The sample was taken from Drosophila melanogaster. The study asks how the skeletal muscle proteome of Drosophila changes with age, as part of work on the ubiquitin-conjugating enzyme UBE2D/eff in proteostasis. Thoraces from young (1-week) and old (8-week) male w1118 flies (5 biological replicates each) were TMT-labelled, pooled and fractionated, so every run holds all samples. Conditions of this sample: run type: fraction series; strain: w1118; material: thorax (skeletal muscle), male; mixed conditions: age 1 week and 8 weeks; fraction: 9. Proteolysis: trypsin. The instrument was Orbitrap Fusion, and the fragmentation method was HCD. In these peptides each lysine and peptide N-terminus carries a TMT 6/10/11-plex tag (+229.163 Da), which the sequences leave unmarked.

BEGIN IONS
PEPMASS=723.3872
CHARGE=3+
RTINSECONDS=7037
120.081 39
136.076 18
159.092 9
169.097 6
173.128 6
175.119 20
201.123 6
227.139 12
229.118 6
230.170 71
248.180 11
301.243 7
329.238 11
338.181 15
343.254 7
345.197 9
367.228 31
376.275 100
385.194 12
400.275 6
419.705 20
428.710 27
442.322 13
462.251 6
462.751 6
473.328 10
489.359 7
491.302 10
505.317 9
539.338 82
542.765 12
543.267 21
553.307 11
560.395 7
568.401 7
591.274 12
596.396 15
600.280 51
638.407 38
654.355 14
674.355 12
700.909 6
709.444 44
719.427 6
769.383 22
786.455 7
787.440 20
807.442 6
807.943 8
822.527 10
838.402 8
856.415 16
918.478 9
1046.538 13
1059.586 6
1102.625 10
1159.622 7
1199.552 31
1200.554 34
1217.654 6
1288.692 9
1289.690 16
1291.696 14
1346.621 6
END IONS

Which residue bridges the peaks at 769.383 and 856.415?
The interval measures 87.032 and matches serine (S), residue mass 87.032.

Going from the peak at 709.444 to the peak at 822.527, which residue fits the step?
That is a gap of 113.083, so it matches leucine or isoleucine (L/I) (residue mass 113.084).

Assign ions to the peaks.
{"y_1+": 376.275, "y_2+": 539.338, "y_3+": 638.407, "y_4+": 709.444, "y_5+": 822.527, "b_1+": 367.228, "b_2+": 553.307, "b_3+": 654.355, "b_4+": 769.383, "b_4++": 385.194, "b_5+": 856.415, "b_5++": 428.710, "b_7++": 542.765, "b_8+": 1199.552, "b_8++": 600.280, "b_9+": 1346.621, "b_5-H2O+": 838.402, "b_5-H2O++": 419.705, "b_8-H2O++": 591.274, "internal-SL-CO": 173.128, "internal-SL": 201.123, "internal-LD": 229.118, "imm F": 120.081, "imm Y": 136.076, "imm W": 159.092, "cleaved tag": 230.170, "b_8+ 13C": 1200.554}

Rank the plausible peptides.
HWTDSLDDFLAVYK, very strong, 99%

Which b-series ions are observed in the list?
b1, b2, b3, b4, b5, b7, b8 and b9.